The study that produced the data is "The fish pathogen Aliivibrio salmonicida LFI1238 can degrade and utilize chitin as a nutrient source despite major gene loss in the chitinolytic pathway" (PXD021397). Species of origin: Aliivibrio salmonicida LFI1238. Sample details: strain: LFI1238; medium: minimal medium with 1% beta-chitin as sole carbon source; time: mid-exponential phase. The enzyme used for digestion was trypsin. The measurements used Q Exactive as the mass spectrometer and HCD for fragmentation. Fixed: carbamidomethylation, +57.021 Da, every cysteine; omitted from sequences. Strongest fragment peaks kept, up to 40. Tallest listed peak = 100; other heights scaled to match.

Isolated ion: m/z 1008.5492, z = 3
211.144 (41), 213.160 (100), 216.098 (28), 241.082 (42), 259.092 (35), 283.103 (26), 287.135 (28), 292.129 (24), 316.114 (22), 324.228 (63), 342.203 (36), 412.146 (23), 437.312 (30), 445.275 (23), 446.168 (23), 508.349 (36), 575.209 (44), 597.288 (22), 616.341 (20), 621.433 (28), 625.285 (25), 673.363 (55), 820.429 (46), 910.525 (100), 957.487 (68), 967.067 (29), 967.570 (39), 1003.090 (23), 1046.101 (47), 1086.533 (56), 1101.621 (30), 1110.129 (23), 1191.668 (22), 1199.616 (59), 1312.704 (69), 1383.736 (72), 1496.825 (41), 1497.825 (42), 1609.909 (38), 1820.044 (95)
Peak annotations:
ion	m/z
LP internal	211.144
b2	213.160
QS internal	216.098
EE-H2O internal	241.082
EE internal	259.092
QSA internal	287.135
YQ internal	292.129
EEG internal	316.114
LPI internal	324.228
b3	342.203
LPIL internal	437.312
y4	445.275
PILLA internal	508.349
y6	616.341
PILLAL internal	621.433
b6-NH3	625.285
y7	673.363
y8	820.429
y17 2+	910.525
y9	957.487
y18 2+	967.067
y18 2+ isotope	967.570
y20 2+	1046.101
y10	1086.533
y21-NH3 2+	1101.621
y21 2+	1110.129
y22 2+	1191.668
y11	1199.616
y12	1312.704
y13	1383.736
y14	1496.825
y14 isotope	1497.825
y15	1609.909
y17	1820.044
Ranked matches:
1) LVEEGNYQSALPILLALLEHFGGNGQIK	0.99
Molecular formula: C138H219N35O41
Calculated monoisotopic mass: 3022.6128 Da
Matched intensity: 90%
Species: Aliivibrio salmonicida
Neutral mass: 3022.626 Da
Residues whose order the peaks leave open: L1-V2, E4-N6, S9-A10, P12-I13, G23-N24, G25-K28